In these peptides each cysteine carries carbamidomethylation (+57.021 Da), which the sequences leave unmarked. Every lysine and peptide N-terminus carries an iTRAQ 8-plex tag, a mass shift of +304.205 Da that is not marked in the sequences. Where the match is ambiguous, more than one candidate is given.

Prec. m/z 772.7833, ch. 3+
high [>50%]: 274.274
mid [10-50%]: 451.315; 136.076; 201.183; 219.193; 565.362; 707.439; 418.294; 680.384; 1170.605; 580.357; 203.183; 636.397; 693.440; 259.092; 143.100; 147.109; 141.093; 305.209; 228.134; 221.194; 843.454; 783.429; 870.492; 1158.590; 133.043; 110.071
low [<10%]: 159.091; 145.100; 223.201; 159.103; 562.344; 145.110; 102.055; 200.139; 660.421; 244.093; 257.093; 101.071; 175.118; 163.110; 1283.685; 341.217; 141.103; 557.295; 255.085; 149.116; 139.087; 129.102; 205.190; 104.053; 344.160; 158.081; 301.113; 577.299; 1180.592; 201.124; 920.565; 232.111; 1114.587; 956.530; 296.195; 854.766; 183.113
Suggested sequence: LFAAYNEGIINLLEK, confident, 99%
Calculated mass: 2315.3350 Da; Bonds covered: 11 of 14; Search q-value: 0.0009; Protein match: Phosphatidylinositol-binding clathrin assembly protein (PICALM, Q13492); Residues: 207-221; Species: Homo sapiens
Fragment matches: 451.315 -> y1; 136.076 -> Imm-Y; 565.362 -> b2; 707.439 -> b4; 418.294 -> b1; 1170.605 -> b8; 580.357 -> y2; 636.397 -> b3; 693.440 -> y3; 305.209 -> intact tag; 870.492 -> b5; 562.344 -> y2-H2O; 102.055 -> Imm-E; 1283.685 -> b9; 341.217 -> internal IIN; 301.113 -> internal NEG; 920.565 -> y5

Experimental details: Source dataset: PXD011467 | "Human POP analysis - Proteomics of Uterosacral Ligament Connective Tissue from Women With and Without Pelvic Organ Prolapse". The material is from Homo sapiens. Recorded for this sample: material: uterosacral ligament connective tissue. Cleaved with trypsin. Instrument of acquisition: Q Exactive.